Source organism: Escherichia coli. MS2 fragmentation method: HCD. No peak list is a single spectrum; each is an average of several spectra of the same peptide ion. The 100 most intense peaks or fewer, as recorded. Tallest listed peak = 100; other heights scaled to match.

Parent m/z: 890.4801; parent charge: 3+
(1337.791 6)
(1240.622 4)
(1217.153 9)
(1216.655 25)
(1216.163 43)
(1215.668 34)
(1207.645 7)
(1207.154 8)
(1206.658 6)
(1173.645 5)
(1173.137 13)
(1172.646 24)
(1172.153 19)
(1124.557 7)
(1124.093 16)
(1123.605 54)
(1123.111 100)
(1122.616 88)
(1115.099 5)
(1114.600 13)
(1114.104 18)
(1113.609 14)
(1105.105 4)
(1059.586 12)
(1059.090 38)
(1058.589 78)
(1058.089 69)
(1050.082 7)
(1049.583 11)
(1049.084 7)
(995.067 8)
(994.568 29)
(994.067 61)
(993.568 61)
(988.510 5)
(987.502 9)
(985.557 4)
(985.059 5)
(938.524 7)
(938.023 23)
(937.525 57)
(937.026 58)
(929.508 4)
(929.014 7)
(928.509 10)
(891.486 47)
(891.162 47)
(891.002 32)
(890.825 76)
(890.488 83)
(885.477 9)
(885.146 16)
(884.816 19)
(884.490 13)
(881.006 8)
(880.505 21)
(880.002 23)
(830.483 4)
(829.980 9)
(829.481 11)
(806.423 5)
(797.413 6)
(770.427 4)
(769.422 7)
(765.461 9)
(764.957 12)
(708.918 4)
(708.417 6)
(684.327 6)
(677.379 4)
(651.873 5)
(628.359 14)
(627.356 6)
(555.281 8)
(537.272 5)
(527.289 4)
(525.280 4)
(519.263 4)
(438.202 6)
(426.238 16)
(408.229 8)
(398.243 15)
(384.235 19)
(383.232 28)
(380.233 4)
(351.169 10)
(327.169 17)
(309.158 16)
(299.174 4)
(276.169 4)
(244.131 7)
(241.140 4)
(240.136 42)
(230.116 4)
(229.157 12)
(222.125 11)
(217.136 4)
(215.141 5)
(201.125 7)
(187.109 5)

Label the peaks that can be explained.
y5+ 677.379 | y6+ 806.423 | y10++ 651.873 | y11++ 708.417 | y12++ 764.957 | y13++ 829.481 | y14++ 880.002 | y15++ 937.026 | y16++ 993.568 | y17++ 1058.089 | y18++ 1122.616 | y19++ 1172.153 | y20++ 1215.668 | b2+ 240.136 | b3+ 327.169 | b4+ 426.238 | b5+ 555.281 | b6+ 684.327 | b7+ 797.413 | y3-H2O+ 384.235 | y15-NH3++ 928.509 | y16-NH3++ 985.059 | y17-H2O++ 1049.084 | y17-NH3++ 1049.583 | y18-H2O++ 1113.609 | y20-H2O++ 1206.658 | b2-H2O+ 222.125 | b3-H2O+ 309.158 | b4-H2O+ 408.229 | b5-H2O+ 537.272 | a3+ 299.174 | a4+ 398.243 | a5+ 527.289 | a7+ 769.422 | precursor-H2O+++ 884.490 | precursor+++ 890.488 | internal SV 187.109 | b2+ M+1 241.140 | y11++ M+1 708.918 | y12++ M+1 765.461 | a7+ M+1 770.427 | y13++ M+1 829.980 | y13++ M+2 830.483 | y14++ M+1 880.505 | y14++ M+2 881.006 | precursor-H2O+++ M+1 884.816 | precursor-H2O+++ M+2 885.146 | precursor-H2O+++ M+3 885.477 | precursor+++ M+1 890.825 | precursor+++ M+2 891.162 | precursor+++ M+3 891.486 | y15-NH3++ M+1 929.014 | y15-NH3++ M+2 929.508 | y15++ M+1 937.525 | y15++ M+2 938.023 | y15++ M+3 938.524 | y16-NH3++ M+1 985.557 | y16++ M+1 994.067 | y16++ M+2 994.568 | y16++ M+3 995.067 | y17-NH3++ M+1 1050.082 | y17++ M+1 1058.589 | y17++ M+2 1059.090 | y17++ M+3 1059.586 | y18-H2O++ M+1 1114.104 | y18-H2O++ M+2 1114.600 | y18-H2O++ M+3 1115.099 | y18++ M+1 1123.111 | y18++ M+2 1123.605 | y18++ M+3 1124.093 | y19++ M+1 1172.646 | y19++ M+2 1173.137 | y19++ M+3 1173.645 | y20-H2O++ M+1 1207.154 | y20-H2O++ M+2 1207.645 | y20++ M+1 1216.163 | y20++ M+2 1216.655 | y20++ M+3 1217.153

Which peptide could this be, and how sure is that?
E[-18.0106]KSVEELNTELLNLLREQFNLR
Confidence: 0.99

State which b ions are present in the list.
b2, b3, b4, b5, b6 and b7.

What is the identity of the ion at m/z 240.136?
You are looking at b2+ at m/z 240.136, which corresponds to the first 2 residues (EK), charge 1+.

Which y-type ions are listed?
y5, y6, y10, y11, y12, y13, y14, y15, y16, y17, y18, y19 and y20.

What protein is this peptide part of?
Large ribosomal subunit protein uL29 (rpmC, P0A7M6), residues 8 to 29.